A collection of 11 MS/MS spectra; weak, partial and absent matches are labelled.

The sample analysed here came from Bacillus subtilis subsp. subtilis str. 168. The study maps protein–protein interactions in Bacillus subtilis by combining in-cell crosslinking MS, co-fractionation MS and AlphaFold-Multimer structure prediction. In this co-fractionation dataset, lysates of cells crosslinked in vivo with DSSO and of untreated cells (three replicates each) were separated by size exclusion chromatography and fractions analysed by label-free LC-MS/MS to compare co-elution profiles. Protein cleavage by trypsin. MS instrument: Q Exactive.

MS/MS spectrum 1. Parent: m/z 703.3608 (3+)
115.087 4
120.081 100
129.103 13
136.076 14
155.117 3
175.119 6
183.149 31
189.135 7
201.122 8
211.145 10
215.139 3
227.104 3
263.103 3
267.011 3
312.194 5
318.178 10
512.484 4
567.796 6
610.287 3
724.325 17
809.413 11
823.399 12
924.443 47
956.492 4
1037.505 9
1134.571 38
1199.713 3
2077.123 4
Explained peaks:
- immonium F, 120.081
- y7, 924.443
- y9, 1134.571
- PL-CO internal, 183.149
- y5, 724.325
- immonium Y, 136.076
- y6, 823.399
- b7-H2O, 809.413
- y2, 318.178
- PL internal, 211.145
- TV internal, 201.122
- y9²⁺, 567.796
- y1, 175.119
- PLT internal, 312.194
- b8-H2O, 956.492
- y4, 610.287
- LT internal, 215.139
- b2, 227.104
- DF internal, 263.103
Proposed sequence: EPKPLDFFPLTVNYEE[+14.0157]R
Probability correct: 80%
Alternative assignments: none of these [20%]

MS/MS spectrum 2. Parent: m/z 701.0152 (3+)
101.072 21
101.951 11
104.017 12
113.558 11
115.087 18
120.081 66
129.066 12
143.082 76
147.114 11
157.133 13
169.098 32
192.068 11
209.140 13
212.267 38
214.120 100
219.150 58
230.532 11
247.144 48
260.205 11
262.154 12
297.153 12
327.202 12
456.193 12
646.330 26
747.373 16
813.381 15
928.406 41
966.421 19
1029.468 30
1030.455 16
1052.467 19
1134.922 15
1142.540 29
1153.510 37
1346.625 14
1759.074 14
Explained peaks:
- b3, 214.120
- b2, 143.082
- immonium F, 120.081
- y8, 928.406
- y9, 1029.468
- y10, 1142.540
- immonium Q, 101.072
- a2, 115.087
- y7, 813.381
- y12, 1346.625
- y8-NH3²⁺, 456.193
- b4, 327.202
- GA internal, 129.066
- y1, 147.114
Proposed sequence: AAALTGAQAGFLTN[+0.9840]DQHTNAK
Probability correct: 85%
Alternative assignments: none of these [15%]
Modified residues: deamidation on N14
Precursor error: +0.1 ppm

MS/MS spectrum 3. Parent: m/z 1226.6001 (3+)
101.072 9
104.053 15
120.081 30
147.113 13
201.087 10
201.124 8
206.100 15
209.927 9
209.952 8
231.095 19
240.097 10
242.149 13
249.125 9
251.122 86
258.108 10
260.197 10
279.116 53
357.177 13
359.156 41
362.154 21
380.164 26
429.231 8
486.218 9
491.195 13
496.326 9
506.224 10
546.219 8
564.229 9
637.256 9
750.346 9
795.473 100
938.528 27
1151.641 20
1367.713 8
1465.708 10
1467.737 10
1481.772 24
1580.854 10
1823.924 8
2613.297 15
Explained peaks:
- y7, 795.473
- a2, 251.122
- b2, 279.116
- TEQ internal, 359.156
- immonium F, 120.081
- y8, 938.528
- b3, 380.164
- y13, 1481.772
- b3-H2O, 362.154
- y10, 1151.641
- immonium M, 104.053
- y23, 2613.297
- y1, 147.113
- QL internal, 242.149
- b4-H2O, 491.195
- QLD internal, 357.177
- EQ internal, 258.108
- AE internal, 201.087
- FTEQ internal, 506.224
- y14, 1580.854
- y2, 260.197
- b13-H2O, 1465.708
- EQ-H2O internal, 240.097
- b6, 750.346
- y4, 496.326
- EQLD internal, 486.218
- FT internal, 249.125
- immonium Q, 101.072
- b5, 637.256
- y12, 1367.713
- SI internal, 201.124
- LDSI internal, 429.231
- y16, 1823.924
Proposed sequence: MFTEQLDSIISFAEELNEVNTDNVE[+14.0157]PTTHVLK
Probability correct: 40%
Alternative assignments: none of these [60%]

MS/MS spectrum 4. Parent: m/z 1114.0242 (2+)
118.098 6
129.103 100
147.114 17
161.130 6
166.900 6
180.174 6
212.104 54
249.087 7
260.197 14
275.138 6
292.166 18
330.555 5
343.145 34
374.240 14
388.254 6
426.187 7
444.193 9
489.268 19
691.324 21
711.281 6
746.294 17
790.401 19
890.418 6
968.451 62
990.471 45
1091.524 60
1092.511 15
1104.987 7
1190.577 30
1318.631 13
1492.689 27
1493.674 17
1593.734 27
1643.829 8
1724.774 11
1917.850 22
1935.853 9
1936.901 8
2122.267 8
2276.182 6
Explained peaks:
- y1-H2O, 129.103
- y17²⁺, 968.451
- y10, 1091.524
- PN internal, 212.104
- y9, 990.471
- PNM internal, 343.145
- y11, 1190.577
- y14, 1593.734
- y13, 1492.689
- y17-H2O, 1917.850
- y6, 691.324
- y7, 790.401
- y4, 489.268
- b2, 292.166
- y1, 147.114
- PNMTC[+71.0371]Q internal, 746.294
- y3, 374.240
- y2, 260.197
- y12, 1318.631
- y15, 1724.774
- PNMT internal, 444.193
- y17, 1935.853
- b2-NH3, 275.138
Proposed sequence: YKPNMTC[+71.0371]QVTGE[+14.0157]VSDDNLK
Probability correct: 40%
Alternative assignments: none of these [60%]

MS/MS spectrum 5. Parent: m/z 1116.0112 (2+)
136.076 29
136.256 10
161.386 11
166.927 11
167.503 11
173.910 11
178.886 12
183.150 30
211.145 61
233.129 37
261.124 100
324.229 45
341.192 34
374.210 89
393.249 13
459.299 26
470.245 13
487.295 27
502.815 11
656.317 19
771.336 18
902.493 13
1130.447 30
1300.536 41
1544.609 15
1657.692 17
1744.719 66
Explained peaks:
- b2, 261.124
- b3, 374.210
- y15, 1744.719
- PI internal, 211.145
- PII internal, 324.229
- y11, 1300.536
- a2, 233.129
- y3, 341.192
- y9, 1130.447
- PI-CO internal, 183.150
- immonium Y, 136.076
- b4, 487.295
- a4, 459.299
- y5, 656.317
- y6, 771.336
- y14, 1657.692
- y13, 1544.609
- y4, 470.245
Proposed sequence: YPIISIEDGLDEN[+0.9840]DWEGHK
Probability correct: 98%
Alternative assignments: none close
Modified residues: deamidation on N13
Precursor error: +0.6 ppm

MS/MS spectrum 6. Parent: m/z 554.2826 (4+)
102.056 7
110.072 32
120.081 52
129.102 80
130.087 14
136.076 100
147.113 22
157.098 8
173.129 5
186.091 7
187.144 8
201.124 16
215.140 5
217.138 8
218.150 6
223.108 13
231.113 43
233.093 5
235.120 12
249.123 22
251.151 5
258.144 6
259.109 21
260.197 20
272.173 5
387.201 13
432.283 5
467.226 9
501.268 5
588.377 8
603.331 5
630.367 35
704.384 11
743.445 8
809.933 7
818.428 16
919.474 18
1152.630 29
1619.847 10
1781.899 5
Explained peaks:
- immonium Y, 136.076
- y1-H2O, 129.102
- immonium F, 120.081
- immonium H, 110.072
- y10, 1152.630
- y1, 147.113
- a2, 249.123
- b2-H2O, 259.109
- y2, 260.197
- y1-NH3, 130.087
- HP internal, 235.120
- y6, 704.384
- FGVY internal, 467.226
- GV internal, 157.098
- TL-CO internal, 187.144
- a1, 102.056
- y14²⁺, 809.933
- y4-NH3²⁺, 258.144
- LH internal, 251.151
- y5, 603.331
- TL internal, 215.140
- y15, 1781.899
Proposed sequence: EFGVYSELHPHTLTAE[+14.0157]EIK
Probability correct: 20%
Alternative assignments: EFGVYSELHPHTLTAEE[+14.0157]IK [20%]; none of these [60%]
Localization is not certain.

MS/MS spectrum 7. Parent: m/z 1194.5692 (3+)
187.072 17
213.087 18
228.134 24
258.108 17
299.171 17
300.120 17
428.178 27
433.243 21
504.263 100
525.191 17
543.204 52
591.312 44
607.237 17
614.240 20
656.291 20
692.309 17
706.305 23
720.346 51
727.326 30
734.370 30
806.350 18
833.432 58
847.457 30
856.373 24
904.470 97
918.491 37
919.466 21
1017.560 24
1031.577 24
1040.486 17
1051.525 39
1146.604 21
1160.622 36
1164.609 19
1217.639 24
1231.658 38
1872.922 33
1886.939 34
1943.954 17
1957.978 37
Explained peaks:
- PDSQD internal, 543.204
- y6, 591.312
- y12, 1231.658
- y19, 1957.978
- y9, 918.491
- y11, 1160.622
- y18, 1886.939
- y7, 734.370
- y8, 847.457
- PDSQ internal, 428.178
- y10, 1031.577
- b6, 706.305
- y4, 433.243
- PDSQDL internal, 656.291
- b5, 607.237
- b2, 187.072
- AIN internal, 299.171
- PDS internal, 300.120
Proposed sequence: GEEQYVFADC[+71.0371]AINIAPDSQDLAEIAIE[+14.0157]SANTAK
Probability correct: 25%
Alternative assignments: GEEQYVFADC[+71.0371]AINIAPDSQDLAE[+14.0157]IAIESANTAK [10%]; none of these [65%]
Localization is not certain.

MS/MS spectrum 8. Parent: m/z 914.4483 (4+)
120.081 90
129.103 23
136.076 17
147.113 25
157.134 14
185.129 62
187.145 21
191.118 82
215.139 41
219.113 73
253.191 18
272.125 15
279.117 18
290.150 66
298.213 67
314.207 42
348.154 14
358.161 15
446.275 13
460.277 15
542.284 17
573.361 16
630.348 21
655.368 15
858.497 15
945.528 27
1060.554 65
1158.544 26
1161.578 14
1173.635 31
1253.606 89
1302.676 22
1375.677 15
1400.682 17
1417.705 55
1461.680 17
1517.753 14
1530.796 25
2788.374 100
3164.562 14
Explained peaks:
- y24, 2788.374
- immonium F, 120.081
- a2, 191.118
- b2, 219.113
- b3, 290.150
- y1, 147.113
- y1-H2O, 129.103
- AAE internal, 272.125
- y11, 1375.677
- ELD internal, 358.161
- AEF internal, 348.154
- y9, 1161.578
- y13, 1517.753
- y3, 446.275
Proposed sequence: AFAAEFMVPDFKQEDQAVIAAAE[+14.0157]ELDKDDWLK
Probability correct: 35%
Alternative assignments: none of these [65%]

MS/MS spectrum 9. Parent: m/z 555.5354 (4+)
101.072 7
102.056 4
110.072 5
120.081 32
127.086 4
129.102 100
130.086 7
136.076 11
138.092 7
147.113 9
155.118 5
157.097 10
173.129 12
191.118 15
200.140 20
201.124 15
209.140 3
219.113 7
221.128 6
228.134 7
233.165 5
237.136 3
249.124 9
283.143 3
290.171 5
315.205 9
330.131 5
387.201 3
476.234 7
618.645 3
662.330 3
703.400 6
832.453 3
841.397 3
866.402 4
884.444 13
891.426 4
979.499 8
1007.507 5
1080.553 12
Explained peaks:
- a2, 129.102
- immonium F, 120.081
- VT internal, 201.124
- VT-CO internal, 173.129
- y9, 1080.553
- b2, 157.097
- y1, 147.113
- TF internal, 249.124
- y8, 979.499
- y1-NH3, 130.086
- y4, 476.234
- y6, 703.400
- TF-CO internal, 221.128
- GEE[+14.0157] internal, 330.131
- y2, 290.171
- immonium E, 102.056
- y7, 832.453
Proposed sequence: GVEERPDGVTVTFEVKGEE[+14.0157]K
Probability correct: 35%
Alternative assignments: none of these [65%]

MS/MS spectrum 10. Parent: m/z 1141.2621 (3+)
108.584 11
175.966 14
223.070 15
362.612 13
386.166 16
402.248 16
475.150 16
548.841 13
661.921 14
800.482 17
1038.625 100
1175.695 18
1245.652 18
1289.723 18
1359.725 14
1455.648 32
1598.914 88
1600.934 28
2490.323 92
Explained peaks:
- y10, 1038.625
- y24, 2490.323
- y15, 1598.914
- y12, 1289.723
- y24²⁺, 1245.652
- y11, 1175.695
- y4, 402.248
Proposed sequence: GASC[+71.0371]TITNIGSAGGQWFTPVINHPE[+14.0157]VAILGIGR
Probability correct: 35%
Alternative assignments: none of these [65%]

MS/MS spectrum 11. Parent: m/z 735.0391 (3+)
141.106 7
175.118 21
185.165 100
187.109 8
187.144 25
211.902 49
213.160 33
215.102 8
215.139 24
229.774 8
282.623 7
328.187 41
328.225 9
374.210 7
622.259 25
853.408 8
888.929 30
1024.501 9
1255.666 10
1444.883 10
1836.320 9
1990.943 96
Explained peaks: no ion series assigned
Proposed sequence: unknown